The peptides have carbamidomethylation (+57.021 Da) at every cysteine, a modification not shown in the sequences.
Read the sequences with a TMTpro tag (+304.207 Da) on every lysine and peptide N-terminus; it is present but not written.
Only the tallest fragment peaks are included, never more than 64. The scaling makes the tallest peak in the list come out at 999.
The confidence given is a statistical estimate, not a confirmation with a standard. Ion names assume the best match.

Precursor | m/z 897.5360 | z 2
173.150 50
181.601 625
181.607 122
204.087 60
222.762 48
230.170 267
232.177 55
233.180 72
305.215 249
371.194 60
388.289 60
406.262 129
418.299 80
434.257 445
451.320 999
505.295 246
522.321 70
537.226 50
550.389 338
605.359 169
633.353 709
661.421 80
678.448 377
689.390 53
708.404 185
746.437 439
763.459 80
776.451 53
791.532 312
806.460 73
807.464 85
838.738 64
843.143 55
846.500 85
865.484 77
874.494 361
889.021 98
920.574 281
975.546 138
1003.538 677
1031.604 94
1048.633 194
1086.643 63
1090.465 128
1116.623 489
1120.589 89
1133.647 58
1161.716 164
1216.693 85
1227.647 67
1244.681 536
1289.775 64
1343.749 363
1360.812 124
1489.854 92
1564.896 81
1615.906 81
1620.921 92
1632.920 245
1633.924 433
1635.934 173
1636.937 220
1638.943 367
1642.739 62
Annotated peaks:
- whole tag, 305.215
- int LQE, 371.194
- a1, 406.262
- b1, 434.257
- y1, 451.320
- b2, 505.295
- y2, 550.389
- a3, 605.359
- b3, 633.353
- y3-NH3, 661.421
- y3, 678.448
- b4, 746.437
- y4, 791.532
- a5, 846.500
- b5, 874.494
- precursor-NH3²⁺, 889.021
- y5, 920.574
- a6, 975.546
- b6, 1003.538
- y6-NH3, 1031.604
- y6, 1048.633
- b7, 1116.623
- y7, 1161.716
- a8, 1216.693
- b8-NH3, 1227.647
- b8, 1244.681
- y8, 1289.775
- b9, 1343.749
- y9, 1360.812
Peptide call: EAQLQELQVK
Confidence in the match: confident
Mods: only the fixed ones
Chemical formula: C67[13C]14H138N16[15N]4O24
Monoisotopic mass: 1793.0544 Da
Mass error: +1.7 ppm
Intensity explained: 65%
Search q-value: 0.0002
Source protein: Myosin-9 (Myh9, Q8VDD5)
Position in protein: 1251-1260
Species: Mus musculus
Order not fixed by the main ion series: none

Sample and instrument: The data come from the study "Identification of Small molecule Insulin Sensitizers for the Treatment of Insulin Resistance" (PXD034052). The sample was prepared from Mus musculus. Reduction, alkylation, SP3 cleanup, trypsin/Lys-C digestion, TMTpro-16plex labelling, pooling, basic pH reverse-phase fractionation (24 fractions, 12 analysed), stage-tip desalting, LC-MS/MS on Orbitrap Eclipse. Sample details: multiplex: pooled TMTpro-16plex channels of mixed experimental conditions. Enzyme: trypsin. Acquisition: HCD on Orbitrap Eclipse.